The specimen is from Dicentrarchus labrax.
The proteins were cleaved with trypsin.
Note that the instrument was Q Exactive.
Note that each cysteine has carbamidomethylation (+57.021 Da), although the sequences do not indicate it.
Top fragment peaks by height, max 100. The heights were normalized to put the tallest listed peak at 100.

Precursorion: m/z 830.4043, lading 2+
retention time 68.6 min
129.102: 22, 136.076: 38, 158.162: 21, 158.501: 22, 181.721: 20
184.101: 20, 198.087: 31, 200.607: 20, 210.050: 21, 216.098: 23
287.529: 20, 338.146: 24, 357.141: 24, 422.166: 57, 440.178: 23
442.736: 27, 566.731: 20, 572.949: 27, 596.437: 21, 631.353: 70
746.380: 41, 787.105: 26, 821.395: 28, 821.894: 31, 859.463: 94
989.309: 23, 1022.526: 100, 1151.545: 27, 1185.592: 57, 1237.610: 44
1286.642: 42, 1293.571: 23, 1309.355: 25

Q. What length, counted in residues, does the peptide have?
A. 14 amino acid residues.

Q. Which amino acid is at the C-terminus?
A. Arginine, written R.

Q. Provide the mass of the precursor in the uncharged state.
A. Taking the proton mass 1.00728 off the m/z and then multiplying by 2 gives 1658.794 Da.

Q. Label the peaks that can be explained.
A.
631.35  y5
746.38  y6 +D
859.46  y7 +I
1022.53  y8 +Y
1185.59  y9 +Y
1286.64  y10 +T
216.10  b2 +QS
198.09  b2-H2O
357.14  b4-NH3
821.40  precursor-H2O(2+)
821.89  precursor-NH3(2+)
136.08  immonium Y

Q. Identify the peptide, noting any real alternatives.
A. QSGTTYYIDTNQLR (99%)

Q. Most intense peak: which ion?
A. m/z 1022.526 is assigned as y8, that is, the last 8 residues (YIDTNQLR), charge 1+.

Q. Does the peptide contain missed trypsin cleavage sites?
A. Zero.